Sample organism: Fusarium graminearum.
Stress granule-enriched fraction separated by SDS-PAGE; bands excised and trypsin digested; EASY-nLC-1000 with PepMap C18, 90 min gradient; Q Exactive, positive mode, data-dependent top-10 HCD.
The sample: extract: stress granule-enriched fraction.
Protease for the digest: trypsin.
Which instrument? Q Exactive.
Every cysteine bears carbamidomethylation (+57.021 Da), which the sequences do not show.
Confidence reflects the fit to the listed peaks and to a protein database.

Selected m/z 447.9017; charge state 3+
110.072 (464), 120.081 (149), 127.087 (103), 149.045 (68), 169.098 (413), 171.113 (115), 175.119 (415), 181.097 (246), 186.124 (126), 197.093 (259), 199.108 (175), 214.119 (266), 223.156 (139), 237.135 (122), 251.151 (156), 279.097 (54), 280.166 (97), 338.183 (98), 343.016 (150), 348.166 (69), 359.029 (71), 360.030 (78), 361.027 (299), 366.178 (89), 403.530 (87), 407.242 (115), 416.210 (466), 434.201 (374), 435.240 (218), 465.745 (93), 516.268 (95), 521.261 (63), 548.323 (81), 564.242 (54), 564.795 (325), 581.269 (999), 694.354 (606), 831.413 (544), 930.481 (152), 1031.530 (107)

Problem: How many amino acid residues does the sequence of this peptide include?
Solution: Peptide length = 12 residues.

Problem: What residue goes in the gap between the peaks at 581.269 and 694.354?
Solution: That is a gap of 113.085, so it matches leucine or isoleucine (L/I) (residue mass 113.084).

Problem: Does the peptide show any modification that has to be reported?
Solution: Nope.

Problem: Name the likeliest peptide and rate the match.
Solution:
  VNPTVHIFGSDR: secure

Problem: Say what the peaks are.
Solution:
581.27	y5
694.35	y6
831.41	y7
416.21	y7^2
110.07	immonium H
175.12	y1
434.20	y4
564.80	y10^2
214.12	b2
197.09	b2-NH3
181.10	int(PT-H2O)
199.11	int(PT)
251.15	int(HI)
930.48	y8
120.08	immonium F
223.16	int(HI-CO)
186.12	a2
237.14	int(VH)
171.11	int(PT-CO)
1031.53	y9
338.18	int(TVH)
516.27	y9^2
465.75	y8^2
548.32	int(PTVHI)
564.24	y5-NH3

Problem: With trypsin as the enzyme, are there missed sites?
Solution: Missed sites: 0.

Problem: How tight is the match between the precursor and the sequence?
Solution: By calculation the m/z is 447.9018, which means an error of -0.3 ppm.

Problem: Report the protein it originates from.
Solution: Methyltransferase type 11 domain-containing protein (FUG_LOCUS431678, A0A2H3FDY1, Gibberella zeae), residues 107 to 118.